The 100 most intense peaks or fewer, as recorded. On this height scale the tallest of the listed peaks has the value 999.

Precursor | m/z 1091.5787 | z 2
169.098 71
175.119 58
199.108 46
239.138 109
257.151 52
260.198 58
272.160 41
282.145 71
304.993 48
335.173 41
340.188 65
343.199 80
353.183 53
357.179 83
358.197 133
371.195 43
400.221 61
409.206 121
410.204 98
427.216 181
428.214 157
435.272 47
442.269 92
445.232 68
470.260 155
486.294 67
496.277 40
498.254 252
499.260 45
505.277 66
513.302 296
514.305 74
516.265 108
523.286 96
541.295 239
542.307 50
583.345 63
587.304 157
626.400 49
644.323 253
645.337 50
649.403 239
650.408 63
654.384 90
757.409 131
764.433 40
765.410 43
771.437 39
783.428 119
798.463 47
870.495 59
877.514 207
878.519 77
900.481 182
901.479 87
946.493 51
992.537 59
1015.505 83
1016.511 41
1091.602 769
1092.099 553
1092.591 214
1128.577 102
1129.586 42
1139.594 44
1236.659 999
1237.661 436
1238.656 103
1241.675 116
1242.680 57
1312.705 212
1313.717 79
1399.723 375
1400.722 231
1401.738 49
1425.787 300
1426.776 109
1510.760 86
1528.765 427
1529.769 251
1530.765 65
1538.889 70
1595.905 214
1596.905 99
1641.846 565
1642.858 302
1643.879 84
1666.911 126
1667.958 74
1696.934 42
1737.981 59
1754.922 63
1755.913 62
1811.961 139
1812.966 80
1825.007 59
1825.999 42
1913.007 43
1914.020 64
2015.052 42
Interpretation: APTTGIIEYPFDLDTIIFR
Reliability: very high, 99%
Modified residues: none
Explained intensity: 53%
Cleavages seen: 15 of 18
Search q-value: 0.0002
Measured neutral mass: 2181.143 Da
Fragment ions: y10 (1236.659); y13 (1641.846); y10 iso1 (1237.661); y12 (1528.765); y11 (1399.723); y13 iso1 (1642.858); a6 (513.302); y12 iso1 (1529.769); y5 (649.403); b6 (541.295); y11 iso1 (1400.722); y7 (877.514); b5 (428.214); int. PTTGI (470.260); y15 (1811.961); b8 (783.428); y10 iso2 (1238.656); b5-H2O (410.204); b6-H2O (523.286); b7 (654.384); y12-H2O (1510.760); int. PTTG (357.179); y15 iso1 (1812.966); a4 (343.199); y7 iso1 (878.519); a6 iso1 (514.305); b2 (169.098); y12 iso2 (1530.765); y16 iso1 (1914.020); int. PTTGII (583.345); y5 iso1 (650.408); y14 (1754.922); y14 iso1 (1755.913); a5 (400.221); y8 (992.537); y1 (175.119); b4-H2O (353.183); b9 (946.493); y3 (435.272); int. PT (199.108); y9 (1139.594); b8-H2O (765.410); b4 (371.195); y16 (1913.007); int. TGI (272.160); y6 (764.433)

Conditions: The enzyme used for digestion was trypsin. Fragmentation: HCD; instrument: Q Exactive HF-X.